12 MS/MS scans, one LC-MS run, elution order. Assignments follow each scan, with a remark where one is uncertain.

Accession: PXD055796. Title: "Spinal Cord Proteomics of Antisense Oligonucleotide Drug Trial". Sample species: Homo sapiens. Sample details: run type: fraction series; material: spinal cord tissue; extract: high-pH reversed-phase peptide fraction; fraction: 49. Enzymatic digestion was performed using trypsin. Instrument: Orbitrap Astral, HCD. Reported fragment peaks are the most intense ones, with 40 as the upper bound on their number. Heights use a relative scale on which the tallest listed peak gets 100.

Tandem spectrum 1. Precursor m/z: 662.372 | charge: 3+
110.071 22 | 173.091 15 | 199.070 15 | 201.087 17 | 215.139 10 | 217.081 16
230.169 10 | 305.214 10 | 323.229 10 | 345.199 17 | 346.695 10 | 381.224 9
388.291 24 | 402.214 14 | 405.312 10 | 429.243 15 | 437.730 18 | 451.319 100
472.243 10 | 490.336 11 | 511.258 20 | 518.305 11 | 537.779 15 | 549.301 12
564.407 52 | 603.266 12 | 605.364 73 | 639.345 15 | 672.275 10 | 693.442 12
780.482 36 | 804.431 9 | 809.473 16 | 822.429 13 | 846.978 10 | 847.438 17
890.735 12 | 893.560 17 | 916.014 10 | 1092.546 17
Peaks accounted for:
173.091	int EA-CO
199.070	int SE-H2O
201.087	int EA
217.081	int SE
305.214	whole tag
346.695	b4++
402.214	b5-H2O++
405.312	a1
437.730	b6-H2O++
451.319	y1
490.336	b2
511.258	b7++
537.779	b8-H2O++
564.407	y2
605.364	b3
693.442	y3
780.482	y4
893.560	y5
1092.546	b8
Assignment: K(tmtpro)GDSEAEALSEIK(tmtpro)
Conf.: 0.85
Close rivals: (tmtpro)-KGDSEAEALSEIK(tmtpro) 0.10
These differ only in where the modification sits.

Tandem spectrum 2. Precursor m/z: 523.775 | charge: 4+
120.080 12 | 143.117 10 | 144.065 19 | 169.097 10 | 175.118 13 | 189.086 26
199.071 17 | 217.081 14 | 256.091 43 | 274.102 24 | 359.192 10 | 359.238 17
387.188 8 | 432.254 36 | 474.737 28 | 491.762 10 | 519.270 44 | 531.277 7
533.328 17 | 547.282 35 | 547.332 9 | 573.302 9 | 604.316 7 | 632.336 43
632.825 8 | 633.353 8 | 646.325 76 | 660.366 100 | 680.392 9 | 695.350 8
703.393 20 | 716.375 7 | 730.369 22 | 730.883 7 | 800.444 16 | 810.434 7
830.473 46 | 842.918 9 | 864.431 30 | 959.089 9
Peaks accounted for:
175.118	y1
359.238	y3
474.737	b6++
519.270	y4
531.277	b7++
646.325	b9++
703.393	y6
730.369	b11++
800.444	y7
Assignment: (tmtpro)-AGDREDITEPAIC(cam)ALR selected as M+1
Conf.: 0.99
Close rivals: -

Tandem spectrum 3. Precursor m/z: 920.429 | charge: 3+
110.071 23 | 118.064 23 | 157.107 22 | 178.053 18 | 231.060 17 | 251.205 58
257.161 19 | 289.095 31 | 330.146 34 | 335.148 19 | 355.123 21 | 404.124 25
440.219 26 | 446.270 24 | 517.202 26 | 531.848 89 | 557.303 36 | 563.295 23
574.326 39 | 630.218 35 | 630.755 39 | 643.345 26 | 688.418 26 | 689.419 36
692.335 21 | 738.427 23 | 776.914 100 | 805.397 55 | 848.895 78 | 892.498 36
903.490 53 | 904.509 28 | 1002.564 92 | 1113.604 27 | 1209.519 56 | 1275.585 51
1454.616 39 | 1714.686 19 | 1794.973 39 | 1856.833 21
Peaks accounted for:
157.107	y1-H2O
257.161	y2-NH3
404.124	int C(cam)QD
446.270	y4
517.202	int QDC(cam)I
557.303	y5-NH3
574.326	y5
805.397	b5
903.490	y8
1002.564	y9
Assignment: (tmtpro)-DNGDVC(cam)QDC(cam)IQM(ox)VTDIQTAVR selected as M+1
Conf.: 0.90
Close rivals: -

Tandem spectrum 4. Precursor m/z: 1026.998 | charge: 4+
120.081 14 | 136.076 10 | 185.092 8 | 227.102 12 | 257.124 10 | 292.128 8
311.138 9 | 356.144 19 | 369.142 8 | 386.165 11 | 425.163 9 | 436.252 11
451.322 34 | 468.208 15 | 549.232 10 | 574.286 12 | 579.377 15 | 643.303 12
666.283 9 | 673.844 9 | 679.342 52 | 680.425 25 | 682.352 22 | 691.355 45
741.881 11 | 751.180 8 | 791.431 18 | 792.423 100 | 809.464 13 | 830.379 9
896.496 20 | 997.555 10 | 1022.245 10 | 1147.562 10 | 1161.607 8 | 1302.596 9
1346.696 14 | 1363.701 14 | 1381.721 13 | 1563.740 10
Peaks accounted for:
120.081	imm(F)
136.076	imm(Y)
227.102	int PE
257.124	int QQ
292.128	int YQ
311.138	int YF
356.144	int PEE
386.165	int QQE
436.252	b1
451.322	y1
549.232	int EYQQ
579.377	y2
679.342	b3
680.425	y3
682.352	y10-H2O++
691.355	y10++
741.881	y11++
792.423	b4
809.464	y4
896.496	y5
997.555	y6
1022.245	prec-H2O++++
1147.562	b7
1363.701	y10-H2O
1381.721	y10
1563.740	b11
Assignment: (tmtpro)-MQDLPEESSLEYQQEYFVTTPGTETSETQK(tmtpro) selected as M+1
Conf.: 0.90
Close rivals: -

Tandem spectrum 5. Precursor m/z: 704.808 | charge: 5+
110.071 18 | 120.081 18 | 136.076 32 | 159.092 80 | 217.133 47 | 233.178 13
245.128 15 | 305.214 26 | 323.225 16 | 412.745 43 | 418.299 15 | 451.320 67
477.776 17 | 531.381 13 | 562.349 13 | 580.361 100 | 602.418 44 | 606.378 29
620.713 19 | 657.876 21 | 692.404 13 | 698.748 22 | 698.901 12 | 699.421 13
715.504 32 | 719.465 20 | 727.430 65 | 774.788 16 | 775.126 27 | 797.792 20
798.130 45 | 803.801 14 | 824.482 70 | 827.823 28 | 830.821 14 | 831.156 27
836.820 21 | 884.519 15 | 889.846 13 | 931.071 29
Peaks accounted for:
110.071	imm(H)
120.081	imm(F)
136.076	imm(Y)
159.092	imm(W)
217.133	int PF-CO
245.128	int PF
305.214	whole tag
412.745	y4++
418.299	b1
451.320	y1
531.381	b2
562.349	y2-H2O
580.361	y2
602.418	b3
620.713	b11+++
657.876	b9++
698.748	b13+++
715.504	b4
727.430	y3
774.788	b15+++
775.126	b15+++ iso1
803.801	b16+++
824.482	y4
836.820	b17+++
Assignment: (tmtpro)-LLALYNQGHIK(tmtpro)PHIDSVWPFEK(tmtpro) selected as M+2
Conf.: 0.99
Close rivals: -

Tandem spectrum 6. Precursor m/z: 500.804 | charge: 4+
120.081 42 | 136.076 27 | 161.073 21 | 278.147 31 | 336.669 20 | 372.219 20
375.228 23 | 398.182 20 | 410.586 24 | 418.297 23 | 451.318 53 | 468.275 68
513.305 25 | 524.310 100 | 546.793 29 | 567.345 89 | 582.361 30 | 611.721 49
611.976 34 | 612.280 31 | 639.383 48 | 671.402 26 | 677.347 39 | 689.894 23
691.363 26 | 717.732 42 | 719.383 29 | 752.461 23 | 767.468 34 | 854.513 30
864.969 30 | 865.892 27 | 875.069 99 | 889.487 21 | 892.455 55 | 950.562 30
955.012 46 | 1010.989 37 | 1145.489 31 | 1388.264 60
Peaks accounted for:
136.076	imm(Y)
451.318	y1
468.275	b1
524.310	y7++
567.345	b2
582.361	y2
639.383	y3
752.461	y4
767.468	b4
950.562	y6
Assignment: (tmtpro)-YVISAIPPTLGMK(tmtpro) selected as M+2
Conf.: 0.99
Close rivals: -

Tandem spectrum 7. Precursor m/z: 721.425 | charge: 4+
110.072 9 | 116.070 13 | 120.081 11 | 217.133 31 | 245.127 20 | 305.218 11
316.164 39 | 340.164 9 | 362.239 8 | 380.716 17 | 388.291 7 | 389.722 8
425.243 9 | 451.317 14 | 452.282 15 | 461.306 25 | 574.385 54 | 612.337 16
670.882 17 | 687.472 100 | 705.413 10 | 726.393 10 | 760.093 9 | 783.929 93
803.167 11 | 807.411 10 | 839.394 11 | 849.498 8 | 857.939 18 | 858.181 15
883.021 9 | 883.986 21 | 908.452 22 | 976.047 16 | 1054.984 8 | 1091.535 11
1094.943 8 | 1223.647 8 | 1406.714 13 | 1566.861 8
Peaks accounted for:
116.070	y1
120.081	imm(F)
217.133	int PF-CO
245.127	int PF
316.164	int PFA
362.239	b1
461.306	b2
574.385	b3
670.882	y10++
687.472	b4
726.393	y11-H2O++
783.929	y12++
883.986	y14++
908.452	y9
976.047	y16++
1566.861	y12
Assignment: (tmtpro)-GVLIPFALSLPEK(tmtpro)PPRGEQGAP selected as M+1
Conf.: 0.90
Close rivals: -

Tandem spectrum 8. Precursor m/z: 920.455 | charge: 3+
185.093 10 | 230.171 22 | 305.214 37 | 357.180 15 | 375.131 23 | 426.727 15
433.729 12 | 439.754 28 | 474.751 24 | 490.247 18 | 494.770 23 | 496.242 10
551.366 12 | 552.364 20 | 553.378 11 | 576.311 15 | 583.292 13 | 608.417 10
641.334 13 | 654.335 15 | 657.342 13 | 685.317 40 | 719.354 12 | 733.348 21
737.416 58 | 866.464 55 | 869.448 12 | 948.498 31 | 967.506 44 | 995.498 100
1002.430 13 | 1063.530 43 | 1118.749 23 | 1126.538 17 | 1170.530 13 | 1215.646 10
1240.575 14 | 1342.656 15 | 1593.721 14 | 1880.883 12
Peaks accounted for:
305.214	whole tag
375.131	int EMN
474.751	y6++
552.364	y2
737.416	b4
866.464	b5
948.498	y6
967.506	a6
995.498	b6
1063.530	y7
1126.538	b7
1240.575	b8
Assignment: (tmtpro)-GLFDEEMNEILTDPS(-h2o)DDTK(tmtpro)
Conf.: 0.15
Close rivals: (tmtpro)-GLFDEEMNEILTDPSD(-h2o)DTK(tmtpro) 0.10; (tmtpro)-GLFDEEMNEILTDPSDD(-h2o)TK(tmtpro) 0.10
These differ only in where the modification sits.

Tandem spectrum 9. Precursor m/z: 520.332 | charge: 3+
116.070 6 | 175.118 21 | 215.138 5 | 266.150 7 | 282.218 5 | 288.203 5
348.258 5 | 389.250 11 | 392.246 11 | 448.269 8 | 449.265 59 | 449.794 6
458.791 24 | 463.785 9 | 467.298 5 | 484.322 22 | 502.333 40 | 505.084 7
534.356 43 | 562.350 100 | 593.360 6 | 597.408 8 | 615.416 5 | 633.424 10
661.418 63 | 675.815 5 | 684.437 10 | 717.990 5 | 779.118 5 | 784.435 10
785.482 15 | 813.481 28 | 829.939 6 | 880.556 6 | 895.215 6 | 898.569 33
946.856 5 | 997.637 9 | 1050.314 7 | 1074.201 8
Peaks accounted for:
175.118	y1
215.138	int LT
288.203	y2
389.250	y3
392.246	b1
449.265	b2
484.322	y4-H2O
502.333	y4
534.356	a3
562.350	b3
597.408	y5-H2O
615.416	y5
633.424	a4
661.418	b4
684.437	y6
785.482	y7
880.556	y8-H2O
898.569	y8
997.637	y9
Assignment: (tmtpro)-SGLVLTS(-h2o)ILTLR
Conf.: 0.65
Close rivals: (tmtpro)-SGLVLT(-h2o)SILTLR 0.15; (tmtpro)-SGLVLTSILT(-h2o)LR 0.05
These differ only in where the modification sits.

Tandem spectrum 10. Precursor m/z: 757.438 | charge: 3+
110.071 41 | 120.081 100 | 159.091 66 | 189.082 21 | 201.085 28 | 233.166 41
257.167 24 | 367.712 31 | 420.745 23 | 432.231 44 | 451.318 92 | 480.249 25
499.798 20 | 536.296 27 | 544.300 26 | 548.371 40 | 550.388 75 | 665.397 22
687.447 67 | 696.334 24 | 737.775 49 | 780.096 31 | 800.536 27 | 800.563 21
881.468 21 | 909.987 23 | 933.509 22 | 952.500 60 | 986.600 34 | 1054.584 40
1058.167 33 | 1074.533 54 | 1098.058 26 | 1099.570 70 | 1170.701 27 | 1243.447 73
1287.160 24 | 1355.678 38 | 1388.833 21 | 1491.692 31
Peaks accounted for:
110.071	imm(H)
120.081	imm(F)
159.091	imm(W)
201.085	int EA
451.318	y1
536.296	int WIHV
550.388	y2
665.397	b3
687.447	y3
800.536	y4
881.468	b5
909.987	b13++
933.509	y13++
952.500	b6
986.600	y5
1099.570	b7
1388.833	y9
Assignment: (tmtpro)-VNFSEAFIAWIHVK(tmtpro) selected as M+1
Conf.: 0.99
Close rivals: -

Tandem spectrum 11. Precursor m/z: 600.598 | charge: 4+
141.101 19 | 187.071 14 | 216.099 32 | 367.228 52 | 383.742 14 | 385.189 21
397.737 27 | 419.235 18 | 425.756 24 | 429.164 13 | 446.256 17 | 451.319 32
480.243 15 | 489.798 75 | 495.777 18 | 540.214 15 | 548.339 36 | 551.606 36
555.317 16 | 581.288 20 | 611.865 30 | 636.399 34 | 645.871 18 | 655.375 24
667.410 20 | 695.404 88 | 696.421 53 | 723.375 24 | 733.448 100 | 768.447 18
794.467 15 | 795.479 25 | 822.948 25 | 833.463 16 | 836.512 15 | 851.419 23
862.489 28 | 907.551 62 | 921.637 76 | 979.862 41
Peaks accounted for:
367.228	y4++
451.319	y1
548.339	b3
636.399	y3
667.410	a4
695.404	b4
733.448	y4
794.467	b5
862.489	y5
907.551	b6
Assignment: (tmtpro)-TAAFVLAMLSQVEPANK(tmtpro) selected as M+1
Conf.: 0.99
Close rivals: -

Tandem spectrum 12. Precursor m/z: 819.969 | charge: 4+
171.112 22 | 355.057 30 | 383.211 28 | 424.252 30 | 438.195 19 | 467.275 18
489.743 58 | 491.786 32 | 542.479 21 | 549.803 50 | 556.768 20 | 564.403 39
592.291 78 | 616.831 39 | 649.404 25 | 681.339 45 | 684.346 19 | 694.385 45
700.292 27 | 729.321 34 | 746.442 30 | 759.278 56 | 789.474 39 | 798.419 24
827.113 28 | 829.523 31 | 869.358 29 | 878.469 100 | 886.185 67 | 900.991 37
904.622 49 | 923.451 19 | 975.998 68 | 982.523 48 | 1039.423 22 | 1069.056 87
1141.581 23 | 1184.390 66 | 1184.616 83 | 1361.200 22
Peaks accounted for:
564.403	y2
649.404	y9++
694.385	b5
904.622	y5
Assignment: (tmtpro)-GFGGAMTDAAALNILALSPPAQNLLLK(tmtpro) selected as M+1
Conf.: 0.45
Close rivals: (tmtpro)-GFGGAMTDAAALN(deam)ILALSPPAQNLLLK(tmtpro) 0.10
The extra dalton could be deamidation or an isotope peak.